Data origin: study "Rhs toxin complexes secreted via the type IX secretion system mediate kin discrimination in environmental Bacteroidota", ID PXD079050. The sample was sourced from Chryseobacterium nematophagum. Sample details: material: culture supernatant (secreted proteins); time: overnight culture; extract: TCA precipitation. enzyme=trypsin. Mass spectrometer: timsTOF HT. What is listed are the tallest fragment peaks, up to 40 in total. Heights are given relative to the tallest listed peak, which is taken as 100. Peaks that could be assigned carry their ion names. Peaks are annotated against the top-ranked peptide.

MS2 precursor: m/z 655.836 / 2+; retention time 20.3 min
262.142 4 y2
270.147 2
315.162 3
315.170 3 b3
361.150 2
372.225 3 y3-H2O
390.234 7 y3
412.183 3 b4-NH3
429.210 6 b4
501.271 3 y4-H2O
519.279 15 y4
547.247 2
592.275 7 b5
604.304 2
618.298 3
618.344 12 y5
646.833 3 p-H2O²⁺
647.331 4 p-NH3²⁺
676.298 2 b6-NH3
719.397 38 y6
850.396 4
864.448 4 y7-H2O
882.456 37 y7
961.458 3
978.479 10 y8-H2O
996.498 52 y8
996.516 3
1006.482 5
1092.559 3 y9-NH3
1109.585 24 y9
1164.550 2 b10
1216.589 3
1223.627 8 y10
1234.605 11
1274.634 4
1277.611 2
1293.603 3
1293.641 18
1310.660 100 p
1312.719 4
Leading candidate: SNINYTVEKDK (prob. 99%)
Modified residues: none
Calculated mass: 1309.6514 Da
Bonds covered: 10 of 10
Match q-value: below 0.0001
Measured neutral mass: 1309.657 Da